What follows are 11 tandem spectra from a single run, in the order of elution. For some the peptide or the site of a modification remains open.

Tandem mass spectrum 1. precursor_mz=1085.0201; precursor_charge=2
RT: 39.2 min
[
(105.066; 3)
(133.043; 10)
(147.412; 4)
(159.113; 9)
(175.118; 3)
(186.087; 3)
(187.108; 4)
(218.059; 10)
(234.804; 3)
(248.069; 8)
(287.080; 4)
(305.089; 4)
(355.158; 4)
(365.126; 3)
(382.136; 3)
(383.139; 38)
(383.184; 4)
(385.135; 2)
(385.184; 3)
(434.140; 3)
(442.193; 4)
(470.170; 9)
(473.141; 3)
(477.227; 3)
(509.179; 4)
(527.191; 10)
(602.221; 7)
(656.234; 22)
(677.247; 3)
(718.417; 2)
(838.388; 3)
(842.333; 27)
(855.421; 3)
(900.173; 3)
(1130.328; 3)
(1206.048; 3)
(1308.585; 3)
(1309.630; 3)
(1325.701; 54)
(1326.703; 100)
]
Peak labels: none
Suggested sequence: none found

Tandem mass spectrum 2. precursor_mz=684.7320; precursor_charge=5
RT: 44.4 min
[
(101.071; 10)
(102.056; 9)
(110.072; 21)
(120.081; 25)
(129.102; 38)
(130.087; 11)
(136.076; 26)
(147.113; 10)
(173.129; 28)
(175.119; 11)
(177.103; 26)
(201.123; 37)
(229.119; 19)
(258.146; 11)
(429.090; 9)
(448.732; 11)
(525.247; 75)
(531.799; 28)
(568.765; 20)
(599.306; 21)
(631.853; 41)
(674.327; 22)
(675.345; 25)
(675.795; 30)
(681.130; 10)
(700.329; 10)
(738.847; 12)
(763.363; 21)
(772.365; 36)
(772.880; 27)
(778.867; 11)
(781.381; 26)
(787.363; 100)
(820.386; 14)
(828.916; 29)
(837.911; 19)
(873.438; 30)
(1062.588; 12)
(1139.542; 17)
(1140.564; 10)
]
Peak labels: 147.113 is y1; 674.327 is y11^2; 738.847 is y12^2; 787.363 is y13^2; 525.247 is y13^3; 781.381 is b14^2; 837.911 is b15^2; 873.438 is b16^2; 129.102 is y1-H2O; 130.087 is y1-NH3; 258.146 is y2-NH3; 778.867 is y13-NH3^2; 772.365 is b14-H2O^2; 828.916 is b15-H2O^2; 177.103 is a2; 681.130 is p-H2O^5; 173.129 is SL-CO internal; 201.123 is SL internal; 101.071 is Imm-Q; 102.056 is Imm-E; 110.072 is Imm-H; 120.081 is Imm-F
Suggested sequence: GFITK[Carbamidomethyl]AINSC[Carbamidomethyl]HTSSLATPEDKEQAQQMNQK, probability 25%; GFITKAINSC[Carbamidomethyl]H[Carbamidomethyl]TSSLATPEDKEQAQQMNQK, probability 5%

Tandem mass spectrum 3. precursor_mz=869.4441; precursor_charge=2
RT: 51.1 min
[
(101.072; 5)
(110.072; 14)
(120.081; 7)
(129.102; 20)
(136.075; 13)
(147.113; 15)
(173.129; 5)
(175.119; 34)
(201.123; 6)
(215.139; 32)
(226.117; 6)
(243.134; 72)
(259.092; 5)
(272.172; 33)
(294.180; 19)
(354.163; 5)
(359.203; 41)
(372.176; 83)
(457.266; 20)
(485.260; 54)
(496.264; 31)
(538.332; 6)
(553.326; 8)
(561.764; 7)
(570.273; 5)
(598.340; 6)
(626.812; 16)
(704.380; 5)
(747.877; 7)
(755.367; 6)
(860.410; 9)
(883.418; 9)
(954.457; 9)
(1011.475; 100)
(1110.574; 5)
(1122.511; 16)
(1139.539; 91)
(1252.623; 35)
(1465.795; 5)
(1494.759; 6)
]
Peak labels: 175.119 is y1; 272.172 is y2; 359.203 is y3; 496.264 is y4; 755.367 is y6; 883.418 is y7; 954.457 is y8; 1011.475 is y9; 1139.539 is y10; 570.273 is y10^2; 1252.623 is y11; 626.812 is y11^2; 1494.759 is y13; 747.877 is y13^2; 243.134 is b2; 372.176 is b3; 485.260 is b4; 598.340 is b5; 1122.511 is y10-NH3; 561.764 is y10-NH3^2; 354.163 is b3-H2O; 215.139 is a2; 457.266 is a4; 259.092 is EE internal; 101.072 is Imm-Q; 110.072 is Imm-H
Suggested sequence: LEELIQGAQC[Carbamidomethyl]VHSPR picked at isotope +1, probability 99%
Modified residues: carbamidomethylation on C10; Share of listed intensity explained: 85%

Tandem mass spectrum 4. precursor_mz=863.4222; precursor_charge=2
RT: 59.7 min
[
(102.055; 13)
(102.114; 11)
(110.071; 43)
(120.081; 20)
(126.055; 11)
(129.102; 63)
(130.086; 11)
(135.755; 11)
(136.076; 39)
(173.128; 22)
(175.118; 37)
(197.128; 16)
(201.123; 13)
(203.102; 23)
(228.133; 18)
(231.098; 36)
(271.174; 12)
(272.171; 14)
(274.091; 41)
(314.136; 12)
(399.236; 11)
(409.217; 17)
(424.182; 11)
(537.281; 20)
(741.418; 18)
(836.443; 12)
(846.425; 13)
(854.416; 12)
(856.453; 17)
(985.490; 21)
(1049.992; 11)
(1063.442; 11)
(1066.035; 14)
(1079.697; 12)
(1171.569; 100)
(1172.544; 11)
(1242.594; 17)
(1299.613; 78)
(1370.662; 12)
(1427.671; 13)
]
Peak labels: 175.118 is y1; 272.171 is y2; 741.418 is y7; 856.453 is y8; 985.490 is y9; 1242.594 is y12; 1299.613 is y13; 1370.662 is y14; 1427.671 is y15; 228.133 is b3; 409.217 is b6-H2O; 537.281 is b8-H2O; 854.416 is p-H2O^2; 173.128 is SL-CO internal; 201.123 is SL internal; 102.055 is Imm-E
Suggested sequence: GLGAGAGAGEES[Formyl]PATSLPR, probability 85%
Modified residues: formylation on S12; Mass error: -1.8 ppm; Share of listed intensity explained: 38%

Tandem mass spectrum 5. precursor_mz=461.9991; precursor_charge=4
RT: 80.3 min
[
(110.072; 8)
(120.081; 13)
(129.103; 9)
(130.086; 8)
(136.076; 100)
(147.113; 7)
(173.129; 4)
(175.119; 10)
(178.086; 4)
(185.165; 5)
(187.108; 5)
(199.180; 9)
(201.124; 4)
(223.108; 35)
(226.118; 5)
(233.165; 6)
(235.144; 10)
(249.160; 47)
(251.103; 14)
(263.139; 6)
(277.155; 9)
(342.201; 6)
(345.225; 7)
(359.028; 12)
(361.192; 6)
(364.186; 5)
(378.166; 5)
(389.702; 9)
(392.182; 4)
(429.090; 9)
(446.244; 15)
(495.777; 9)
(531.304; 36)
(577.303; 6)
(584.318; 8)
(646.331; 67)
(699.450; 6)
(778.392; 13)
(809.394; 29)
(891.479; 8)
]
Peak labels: 147.113 is y1; 584.318 is y6; 361.192 is y7^2; 778.392 is y8; 389.702 is y8^2; 891.479 is y9; 446.244 is y9^2; 495.777 is y10^2; 577.303 is y11^2; 251.103 is b2; 364.186 is b3; 129.103 is y1-H2O; 130.086 is y1-NH3; 223.108 is a2; 187.108 is SV internal; 235.144 is VY-CO internal; 249.160 is YL-CO internal; 263.139 is VY internal; 277.155 is YL internal; 342.201 is LLD internal; 378.166 is DVY internal; 110.072 is Imm-H; 136.076 is Imm-Y
Suggested sequence: SYLLDVYVIGHGGHSVK picked at isotope +1, probability 99%
Modified residues: none; Share of listed intensity explained: 60%

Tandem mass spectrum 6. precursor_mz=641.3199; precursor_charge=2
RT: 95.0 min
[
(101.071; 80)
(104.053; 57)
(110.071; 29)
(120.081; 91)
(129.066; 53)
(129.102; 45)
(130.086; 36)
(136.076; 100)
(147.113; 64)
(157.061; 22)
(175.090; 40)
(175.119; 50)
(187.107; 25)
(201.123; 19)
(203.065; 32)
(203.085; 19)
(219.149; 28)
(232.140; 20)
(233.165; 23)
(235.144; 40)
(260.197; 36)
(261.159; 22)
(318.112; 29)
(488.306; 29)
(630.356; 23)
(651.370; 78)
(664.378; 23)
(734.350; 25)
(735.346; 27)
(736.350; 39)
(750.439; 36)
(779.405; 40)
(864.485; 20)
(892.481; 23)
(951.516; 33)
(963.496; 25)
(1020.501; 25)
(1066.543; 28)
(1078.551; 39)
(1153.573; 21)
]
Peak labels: 147.113 is y1; 260.197 is y2; 488.306 is y4; 651.370 is y5; 750.439 is y6; 864.485 is y7; 951.516 is y8; 1066.543 is y9; 1153.573 is y10; 129.066 is b2; 129.102 is y1-H2O; 130.086 is y1-NH3; 101.071 is a2; 203.065 is SD internal; 136.076 is Imm-Y
Suggested sequence: GASDSNVYDLLK, probability 99%
Modified residues: none; Mass error: +0.3 ppm; Share of listed intensity explained: 46%; Peptide ends: one end was not made by the enzyme

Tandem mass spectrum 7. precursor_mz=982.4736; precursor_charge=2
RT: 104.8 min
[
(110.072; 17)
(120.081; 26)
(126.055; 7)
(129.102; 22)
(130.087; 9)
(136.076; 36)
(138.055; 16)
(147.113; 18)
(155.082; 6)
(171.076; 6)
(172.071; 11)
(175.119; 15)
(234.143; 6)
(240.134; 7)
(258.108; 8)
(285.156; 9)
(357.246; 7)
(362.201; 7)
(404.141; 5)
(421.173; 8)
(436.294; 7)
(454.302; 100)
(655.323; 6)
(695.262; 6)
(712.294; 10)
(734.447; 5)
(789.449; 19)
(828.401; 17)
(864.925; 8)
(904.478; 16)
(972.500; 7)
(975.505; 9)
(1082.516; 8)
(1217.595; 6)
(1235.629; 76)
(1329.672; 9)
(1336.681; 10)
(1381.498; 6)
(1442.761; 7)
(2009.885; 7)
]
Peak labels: 147.113 is y1; 357.246 is y3; 454.302 is y4; 789.449 is y7; 904.478 is y8; 975.505 is y9; 1235.629 is y11; 1336.681 is y12; 172.071 is b2; 285.156 is b3; 129.102 is y1-H2O; 130.087 is y1-NH3; 436.294 is y4-H2O; 712.294 is b7-NH3; 421.173 is AN[Deamidated]SF internal; 120.081 is Imm-F; 136.076 is Imm-Y
Suggested sequence: GNIDNNTPYAN[Deamidated]SFTPPIK, probability 99%
Modified residues: deamidation on N11; Mass error: +0.2 ppm; Share of listed intensity explained: 67%

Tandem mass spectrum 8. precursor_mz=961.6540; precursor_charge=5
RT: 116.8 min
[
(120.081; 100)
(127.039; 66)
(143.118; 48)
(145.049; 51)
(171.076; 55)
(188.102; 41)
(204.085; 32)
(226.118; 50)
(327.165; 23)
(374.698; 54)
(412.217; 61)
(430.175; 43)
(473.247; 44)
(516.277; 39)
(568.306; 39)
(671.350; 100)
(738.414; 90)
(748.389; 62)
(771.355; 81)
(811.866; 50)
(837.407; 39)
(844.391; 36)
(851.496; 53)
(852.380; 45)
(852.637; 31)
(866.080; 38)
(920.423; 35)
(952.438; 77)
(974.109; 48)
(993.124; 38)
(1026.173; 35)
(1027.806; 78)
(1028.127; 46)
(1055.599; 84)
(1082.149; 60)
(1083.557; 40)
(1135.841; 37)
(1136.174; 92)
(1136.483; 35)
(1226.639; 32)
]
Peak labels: none
Suggested sequence: not identified

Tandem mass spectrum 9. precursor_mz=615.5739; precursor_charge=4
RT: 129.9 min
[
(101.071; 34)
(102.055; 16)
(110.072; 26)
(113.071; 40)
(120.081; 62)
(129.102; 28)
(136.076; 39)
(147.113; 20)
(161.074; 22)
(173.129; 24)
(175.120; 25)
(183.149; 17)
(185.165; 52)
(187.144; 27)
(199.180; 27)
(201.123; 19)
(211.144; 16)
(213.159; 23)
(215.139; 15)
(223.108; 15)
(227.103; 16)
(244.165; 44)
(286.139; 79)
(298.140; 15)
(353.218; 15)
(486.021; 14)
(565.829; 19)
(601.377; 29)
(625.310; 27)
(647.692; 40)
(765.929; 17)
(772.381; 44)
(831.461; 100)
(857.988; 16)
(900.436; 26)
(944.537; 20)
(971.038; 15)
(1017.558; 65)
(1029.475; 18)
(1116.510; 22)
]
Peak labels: 175.120 is y1; 765.929 is y13^2; 857.988 is y15^2; 971.038 is y17^2; 647.692 is y17^3; 161.074 is a2; 101.071 is Imm-Q; 102.055 is Imm-E
Suggested sequence: GMQEAPEAILSKAVEIEEQTKR picked at isotope +2, probability 50%

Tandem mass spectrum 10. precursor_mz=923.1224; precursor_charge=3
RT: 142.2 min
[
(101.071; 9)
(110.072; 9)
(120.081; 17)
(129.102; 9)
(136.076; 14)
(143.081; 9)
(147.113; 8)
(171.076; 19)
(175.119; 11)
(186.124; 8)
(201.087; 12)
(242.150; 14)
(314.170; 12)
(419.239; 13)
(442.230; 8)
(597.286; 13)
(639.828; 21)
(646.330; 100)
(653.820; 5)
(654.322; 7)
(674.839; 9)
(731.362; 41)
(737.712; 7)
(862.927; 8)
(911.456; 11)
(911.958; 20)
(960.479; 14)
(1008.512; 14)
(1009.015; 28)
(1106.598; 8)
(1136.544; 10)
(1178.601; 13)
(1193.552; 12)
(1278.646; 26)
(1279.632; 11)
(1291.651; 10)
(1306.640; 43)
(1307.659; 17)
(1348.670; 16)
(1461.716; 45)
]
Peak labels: 175.119 is y1; 419.239 is y3; 1178.601 is y10; 1291.651 is y11; 646.330 is y11^2; 1348.670 is y12; 674.839 is y12^2; 1461.716 is y13; 731.362 is y13^2; 171.076 is b2; 1136.544 is b12; 1193.552 is b13; 597.286 is b13^2; 1306.640 is b14; 653.820 is b14^2; 143.081 is a2; 1278.646 is a14; 120.081 is Imm-F
Suggested sequence: GP[Oxidation]P[Oxidation]GRP[Oxidation]GLP[Oxidation]GADGLP[Oxidation]GP[Oxidation]P[Oxidation]GTMLMLPFR, probability 20%; GP[Oxidation]P[Oxidation]GRP[Oxidation]GLP[Oxidation]GADGLP[Oxidation]GP[Oxidation]PGTMLM[Oxidation]LPFR, probability 5%

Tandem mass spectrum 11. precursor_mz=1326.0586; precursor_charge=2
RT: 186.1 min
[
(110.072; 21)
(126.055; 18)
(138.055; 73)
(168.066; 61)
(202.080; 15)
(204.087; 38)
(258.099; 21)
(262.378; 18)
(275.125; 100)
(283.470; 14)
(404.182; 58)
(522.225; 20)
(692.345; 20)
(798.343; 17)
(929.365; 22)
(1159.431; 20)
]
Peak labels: 522.225 is y4; 798.343 is y6; 929.365 is y7; 1159.431 is y9; 275.125 is b2; 404.182 is b3-H2O; 110.072 is Imm-H
Suggested sequence: HHFQEFSFGGGLFDDMFEDMEK picked at isotope +1, probability 60%

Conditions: The sample originates from Homo sapiens. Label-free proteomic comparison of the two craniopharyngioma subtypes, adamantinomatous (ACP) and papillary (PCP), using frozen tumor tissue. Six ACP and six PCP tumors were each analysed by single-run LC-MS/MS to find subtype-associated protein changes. The protease used was trypsin. Instrument: Q Exactive Plus, HCD.